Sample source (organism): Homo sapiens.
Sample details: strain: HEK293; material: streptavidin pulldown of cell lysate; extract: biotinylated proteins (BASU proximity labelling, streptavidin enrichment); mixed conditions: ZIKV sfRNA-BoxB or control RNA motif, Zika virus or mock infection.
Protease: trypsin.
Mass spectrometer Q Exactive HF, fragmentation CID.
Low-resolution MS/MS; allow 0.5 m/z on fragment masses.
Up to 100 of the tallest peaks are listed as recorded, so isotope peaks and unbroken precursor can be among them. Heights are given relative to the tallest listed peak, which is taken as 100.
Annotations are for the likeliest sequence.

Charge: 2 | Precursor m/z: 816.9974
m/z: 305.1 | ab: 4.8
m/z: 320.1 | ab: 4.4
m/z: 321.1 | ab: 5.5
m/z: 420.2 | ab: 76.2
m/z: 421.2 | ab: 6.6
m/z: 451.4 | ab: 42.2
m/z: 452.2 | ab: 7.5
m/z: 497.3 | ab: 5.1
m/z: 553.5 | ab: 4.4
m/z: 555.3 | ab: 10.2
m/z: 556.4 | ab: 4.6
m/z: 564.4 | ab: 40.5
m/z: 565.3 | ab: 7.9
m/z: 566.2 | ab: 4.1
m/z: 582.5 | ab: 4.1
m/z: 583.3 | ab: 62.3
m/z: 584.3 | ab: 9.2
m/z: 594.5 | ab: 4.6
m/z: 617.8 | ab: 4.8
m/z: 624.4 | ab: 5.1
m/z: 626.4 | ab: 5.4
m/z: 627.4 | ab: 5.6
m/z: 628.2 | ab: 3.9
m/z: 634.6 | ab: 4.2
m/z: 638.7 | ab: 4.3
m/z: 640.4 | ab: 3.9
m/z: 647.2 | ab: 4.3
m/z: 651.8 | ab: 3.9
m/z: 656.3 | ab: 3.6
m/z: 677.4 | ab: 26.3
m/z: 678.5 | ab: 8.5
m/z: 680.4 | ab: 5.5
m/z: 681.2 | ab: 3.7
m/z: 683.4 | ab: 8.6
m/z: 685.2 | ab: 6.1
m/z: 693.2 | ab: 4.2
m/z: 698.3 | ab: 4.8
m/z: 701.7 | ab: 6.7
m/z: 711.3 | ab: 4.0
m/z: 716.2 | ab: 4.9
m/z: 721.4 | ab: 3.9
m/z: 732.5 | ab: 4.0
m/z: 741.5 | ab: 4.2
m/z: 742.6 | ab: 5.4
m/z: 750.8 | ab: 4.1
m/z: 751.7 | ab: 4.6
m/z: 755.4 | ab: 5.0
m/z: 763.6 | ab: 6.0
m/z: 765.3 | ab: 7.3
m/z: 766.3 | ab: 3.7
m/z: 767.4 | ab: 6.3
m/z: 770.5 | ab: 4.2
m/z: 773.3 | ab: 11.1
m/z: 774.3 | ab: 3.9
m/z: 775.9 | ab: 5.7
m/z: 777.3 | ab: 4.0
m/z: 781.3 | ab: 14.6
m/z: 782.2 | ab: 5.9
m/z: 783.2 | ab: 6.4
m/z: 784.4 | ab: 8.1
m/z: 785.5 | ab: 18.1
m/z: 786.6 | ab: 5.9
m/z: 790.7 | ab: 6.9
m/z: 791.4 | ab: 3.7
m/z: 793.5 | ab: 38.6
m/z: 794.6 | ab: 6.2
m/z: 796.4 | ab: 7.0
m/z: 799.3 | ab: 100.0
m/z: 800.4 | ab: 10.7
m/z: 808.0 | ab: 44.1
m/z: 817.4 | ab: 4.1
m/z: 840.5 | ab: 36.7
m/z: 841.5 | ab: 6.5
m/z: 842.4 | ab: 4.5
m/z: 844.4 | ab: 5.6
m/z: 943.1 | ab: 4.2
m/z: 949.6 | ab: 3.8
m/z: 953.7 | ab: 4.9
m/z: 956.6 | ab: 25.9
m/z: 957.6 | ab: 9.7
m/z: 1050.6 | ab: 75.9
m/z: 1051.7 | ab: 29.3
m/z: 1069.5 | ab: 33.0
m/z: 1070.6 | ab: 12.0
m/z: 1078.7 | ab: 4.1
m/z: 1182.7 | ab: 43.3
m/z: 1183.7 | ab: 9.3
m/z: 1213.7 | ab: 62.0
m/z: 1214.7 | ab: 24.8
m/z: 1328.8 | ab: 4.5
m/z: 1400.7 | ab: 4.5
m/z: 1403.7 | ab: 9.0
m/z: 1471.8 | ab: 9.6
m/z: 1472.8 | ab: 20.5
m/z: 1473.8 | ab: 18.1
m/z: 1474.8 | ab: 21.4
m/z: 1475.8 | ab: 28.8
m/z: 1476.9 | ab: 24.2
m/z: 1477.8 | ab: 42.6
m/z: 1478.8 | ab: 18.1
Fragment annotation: y1+ (451.4); y2+ (564.4); y3+ (677.4); y4+ (840.5); y5+ (953.7); y6+ (1050.6); y7+ (1213.7); b1+ (420.2); b2+ (583.3); b3+ (680.4); b4+ (793.5); b5+ (956.6); b6+ (1069.5); b7+ (1182.7); a2+ (555.3); precursor-H2O++ (808.0); b1+ M+1 (421.2); y1+ M+1 (452.2); b2+ M+1 (584.3); y3+ M+1 (678.5); b4+ M+1 (794.6); y4+ M+1 (841.5); b5+ M+1 (957.6); y6+ M+1 (1051.7); b6+ M+1 (1070.6); b7+ M+1 (1183.7); y7+ M+1 (1214.7)
Possible sequences:
* [TMTpro]-DYPIYLLK[TMTpro], secure
Theoretical neutral mass: 1631.9784 Da
Matched intensity: 54%
Bonds covered: 7 of 7
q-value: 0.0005
Protein match: Conserved oligomeric Golgi complex subunit 3 (COG3, Q96JB2)
Position in protein: 244-251
Neutral mass: 1631.980 Da
Order not fixed by the main ion series: none